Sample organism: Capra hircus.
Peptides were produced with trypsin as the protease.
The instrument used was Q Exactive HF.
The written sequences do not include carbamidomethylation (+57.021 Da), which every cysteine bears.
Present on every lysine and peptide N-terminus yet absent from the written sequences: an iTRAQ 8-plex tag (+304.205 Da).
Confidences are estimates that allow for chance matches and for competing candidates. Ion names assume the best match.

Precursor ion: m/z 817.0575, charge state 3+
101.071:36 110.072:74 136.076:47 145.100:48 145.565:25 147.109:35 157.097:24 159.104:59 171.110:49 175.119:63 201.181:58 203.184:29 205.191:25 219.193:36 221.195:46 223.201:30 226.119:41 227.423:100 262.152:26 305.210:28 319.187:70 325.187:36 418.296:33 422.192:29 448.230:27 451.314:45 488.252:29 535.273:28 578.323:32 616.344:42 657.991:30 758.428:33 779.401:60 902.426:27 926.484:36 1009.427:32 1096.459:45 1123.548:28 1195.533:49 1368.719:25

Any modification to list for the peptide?
The answer is no.

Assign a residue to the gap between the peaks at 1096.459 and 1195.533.
The observed gap, 99.074, agrees with the residue mass of valine (V), 99.068.

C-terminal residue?
R (arginine).

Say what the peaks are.
175.119 (y1 +R), 262.152 (y2 +S), 422.192 (y3 +C), 535.273 (y4 +I), 1009.427 (y8), 1096.459 (y9 +S), 1195.533 (y10 +V), 418.296 (b1 +L), 578.323 (b2 +C), 779.401 (b5 +GSG), 926.484 (b6 +F), 1123.548 (b8-H2O), 101.071 (immonium Q)

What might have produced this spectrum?
LCGSGFQSIVSGCQEICSR [0.99]

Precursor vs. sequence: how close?
Error in ppm: +0.2 (calculated m/z 817.0574).

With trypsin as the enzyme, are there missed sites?
None present.

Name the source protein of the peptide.
Acetyl-CoA acyltransferase 2 (ACAA2, A0A452FY94), residues 92 to 110; number of other genes with the same peptide: 3.

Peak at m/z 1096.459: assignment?
That peak, m/z 1096.459, is y9: the last 9 residues (SGCQEICSR), charge 1+.